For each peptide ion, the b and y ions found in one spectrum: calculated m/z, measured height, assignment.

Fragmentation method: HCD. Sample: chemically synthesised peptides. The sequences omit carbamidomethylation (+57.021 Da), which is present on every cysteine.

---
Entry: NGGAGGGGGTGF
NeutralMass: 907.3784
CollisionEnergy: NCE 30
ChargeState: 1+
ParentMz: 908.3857
masses: [609.263, 552.241, 471.195, 357.152, 495.220, 686.285, 414.173, 585.238, 300.130, 737.321, 794.343, 743.307]
heights: [999, 599, 461, 369, 353, 338, 323, 292, 277, 215, 215, 200]
label: ["y8", "y7", "b7", "b5", "y6", "b10", "b6", "b9", "b4", "y10", "y11", "b11"]

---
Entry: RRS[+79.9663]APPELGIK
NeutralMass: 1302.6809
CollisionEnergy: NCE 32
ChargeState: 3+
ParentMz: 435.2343
masses: [437.700, 147.113, 522.753, 240.608, 753.451, 656.398, 494.242, 430.302, 324.652, 551.245, 276.126, 313.210, 377.229, 1044.499, 157.108, 260.197, 317.218, 874.393, 373.179, 824.488, 559.345]
heights: [999, 939, 819, 709, 450, 440, 360, 270, 230, 230, 220, 170, 170, 150, 130, 120, 120, 120, 110, 100, 50]
label: ["b7++", "y1", "b9++", "b3++", "y7", "y6", "b8++", "y4", "b5++", "b4", "b4++", "b2", "y7++", "b9", "b2++", "y2", "y3", "b7", "b6++", "y8", "y5"]

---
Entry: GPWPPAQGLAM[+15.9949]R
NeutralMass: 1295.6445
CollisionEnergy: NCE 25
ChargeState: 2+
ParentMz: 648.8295
masses: [478.753, 956.498, 859.445, 341.161, 571.792, 155.081, 438.214, 1142.578, 430.226, 691.356]
heights: [999, 330, 160, 120, 80, 70, 40, 40, 20, 10]
label: ["y9++", "y9", "y8", "b3", "y10++", "b2", "b4", "y10", "y8++", "y6"]

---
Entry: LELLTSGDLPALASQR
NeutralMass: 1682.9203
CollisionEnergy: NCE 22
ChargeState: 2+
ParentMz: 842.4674
masses: [742.421, 1215.633, 1114.585, 356.218, 1027.553, 942.514, 469.302, 721.404, 390.210, 461.247, 570.350, 829.430, 855.505, 243.134, 970.532, 657.382, 664.862, 1328.717, 574.331, 1223.688, 1294.725, 303.178, 714.403, 1110.604, 175.119, 608.320, 645.368]
heights: [999, 575, 500, 425, 425, 375, 275, 275, 250, 250, 200, 200, 200, 150, 150, 125, 100, 100, 75, 75, 75, 50, 50, 50, 25, 25, 25]
label: ["y7", "y12", "y11", "b3", "y10", "b9", "b4", "y14++", "y3", "y4", "b5", "b8", "y8", "b2", "y9", "b6", "y13++", "y13", "y5", "b12", "b13", "y2", "b7", "b11", "y1", "y12++", "y6"]

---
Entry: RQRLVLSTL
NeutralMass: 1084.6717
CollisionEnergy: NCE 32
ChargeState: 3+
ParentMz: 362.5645
masses: [132.102, 327.214, 427.272, 383.756, 221.138, 277.680, 477.796, 653.421, 233.150, 766.505, 554.352, 441.268]
heights: [999, 649, 410, 340, 330, 300, 100, 90, 70, 60, 50, 30]
label: ["y1", "b5++", "b7++", "b6++", "b3++", "b4++", "b8++", "b5", "y2", "b6", "b4", "b3"]

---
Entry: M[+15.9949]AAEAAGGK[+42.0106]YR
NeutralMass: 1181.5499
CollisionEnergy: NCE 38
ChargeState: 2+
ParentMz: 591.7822
masses: [219.080, 764.405, 893.448, 693.368, 622.331, 964.485, 290.117, 419.159, 1035.522, 565.309, 175.119, 490.197, 338.182, 508.288, 561.234]
heights: [999, 899, 819, 799, 789, 699, 509, 140, 140, 120, 110, 70, 60, 20, 20]
label: ["b2", "y7", "y8", "y6", "y5", "y9", "b3", "b4", "y10", "y4", "y1", "b5", "y2", "y3", "b6"]

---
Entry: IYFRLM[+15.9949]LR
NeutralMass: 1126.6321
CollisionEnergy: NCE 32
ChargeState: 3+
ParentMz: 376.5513
masses: [507.781, 175.119, 426.250, 352.715, 288.203, 548.323]
heights: [999, 874, 874, 250, 187, 187]
label: ["y7++", "y1", "y6++", "y5++", "y2", "y4"]

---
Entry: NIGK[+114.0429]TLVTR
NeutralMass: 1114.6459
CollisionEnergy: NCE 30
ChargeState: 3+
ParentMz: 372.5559
masses: [375.235, 589.367, 276.167, 488.319, 175.119, 228.134, 416.256, 444.767, 831.505, 188.121, 888.526, 501.309, 244.663]
heights: [999, 939, 509, 470, 270, 120, 80, 40, 40, 30, 30, 20, 10]
label: ["y3", "y5", "y2", "y4", "y1", "b2", "y6++", "y7++", "y6", "y3++", "y7", "y8++", "y4++"]

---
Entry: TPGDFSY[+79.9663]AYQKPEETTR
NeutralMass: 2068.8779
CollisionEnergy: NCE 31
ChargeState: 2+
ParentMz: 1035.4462
masses: [732.352, 936.396, 984.922, 860.447, 850.372, 1151.569, 988.506, 1222.606, 377.214, 371.156, 506.257, 919.323, 1338.540, 1552.668, 907.885, 1465.636, 175.119, 276.167, 518.225, 848.286, 199.108, 776.838]
heights: [999, 619, 390, 340, 290, 240, 230, 230, 130, 120, 110, 90, 90, 90, 80, 80, 40, 40, 30, 30, 20, 20]
label: ["y6", "y15++", "y16++", "y7", "y13++", "y9", "y8", "y10", "y3", "b4", "y4", "b8", "b11", "y12", "y14++", "y11", "y1", "y2", "b5", "b7", "b2", "y12++"]

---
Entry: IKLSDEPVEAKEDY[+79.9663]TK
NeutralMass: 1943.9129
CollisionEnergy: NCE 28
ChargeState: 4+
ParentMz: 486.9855
masses: [420.523, 630.281, 581.755, 532.221, 467.700, 147.113, 934.392, 557.329, 735.260, 242.186, 863.355, 611.284, 491.190, 606.217, 392.216, 432.181, 343.690, 1063.434, 248.160, 355.270, 795.832, 442.302]
heights: [999, 989, 589, 400, 240, 190, 170, 160, 150, 140, 140, 130, 110, 110, 100, 100, 90, 80, 40, 30, 30, 20]
label: ["y10+++", "y10++", "y9++", "y8++", "y7++", "y1", "y7", "b5", "y5", "b2", "y6", "y15+++", "y3", "y4", "b7++", "y6++", "b6++", "y8", "y2", "b3", "y13++", "b4"]

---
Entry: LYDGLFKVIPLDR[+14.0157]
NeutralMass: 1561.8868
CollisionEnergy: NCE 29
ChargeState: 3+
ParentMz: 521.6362
masses: [514.298, 643.877, 725.409, 726.451, 936.519, 627.382, 257.653, 586.364, 189.135, 854.546, 277.155, 837.451, 1001.614, 417.246, 427.777, 501.311, 709.356, 304.162, 392.182, 1049.603, 449.203, 562.287, 557.853]
heights: [999, 659, 470, 320, 320, 240, 190, 160, 120, 110, 90, 70, 70, 60, 60, 50, 50, 30, 30, 30, 20, 20, 10]
label: ["y4", "y11++", "y12++", "y6", "b8", "y5", "y4++", "y10++", "y1", "y7", "b2", "b7", "y8", "y3", "y7++", "y8++", "b6", "y2", "b3", "b9", "b4", "b5", "y9++"]

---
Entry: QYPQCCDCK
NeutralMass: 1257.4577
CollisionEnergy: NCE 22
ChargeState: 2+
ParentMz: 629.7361
masses: [484.175, 967.343, 292.129, 742.232, 307.143, 582.201, 565.707, 870.290, 389.182, 422.170, 952.329, 147.113, 517.241]
heights: [999, 529, 220, 90, 80, 40, 30, 30, 20, 20, 20, 10, 10]
label: ["y7++", "y7", "b2", "y5", "y2", "y4", "y8++", "y6", "b3", "y3", "b7", "y1", "b4"]

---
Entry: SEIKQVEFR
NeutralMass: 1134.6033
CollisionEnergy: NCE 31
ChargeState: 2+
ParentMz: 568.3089
masses: [678.357, 806.452, 217.082, 460.272, 322.187, 550.298, 403.730, 919.536, 451.230, 175.119, 330.166, 586.320, 814.430, 524.793, 685.388, 458.261]
heights: [999, 724, 550, 405, 376, 376, 348, 246, 130, 87, 87, 87, 58, 29, 29, 14]
label: ["y5", "y6", "b2", "y7++", "y2", "y4", "y6++", "y7", "y3", "y1", "b3", "b5", "b7", "y8++", "b6", "b4"]

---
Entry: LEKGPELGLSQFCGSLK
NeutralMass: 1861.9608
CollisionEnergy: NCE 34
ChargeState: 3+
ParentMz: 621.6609
masses: [711.349, 926.440, 564.281, 824.451, 404.250, 839.408, 147.113, 654.346, 243.134, 525.303, 1096.546, 260.197, 347.229, 428.250, 767.430, 937.535, 1039.524, 412.729, 810.924, 356.178, 384.219, 327.676, 371.229, 875.446, 282.644, 420.208, 463.724, 512.787, 1024.567, 669.840, 1152.626, 1209.630]
heights: [999, 669, 509, 460, 330, 220, 210, 180, 160, 120, 110, 100, 100, 80, 80, 80, 70, 60, 50, 40, 40, 30, 30, 30, 20, 20, 20, 20, 20, 10, 10, 10]
label: ["y6", "y8", "y5", "b8", "y4", "y7", "y1", "b6", "b2", "b5", "y10", "y2", "y3", "b4", "b7", "b9", "y9", "b8++", "y15++", "y6++", "b7++", "b6++", "b3", "y16++", "y5++", "y7++", "y8++", "b10++", "b10", "y12++", "b11", "y11"]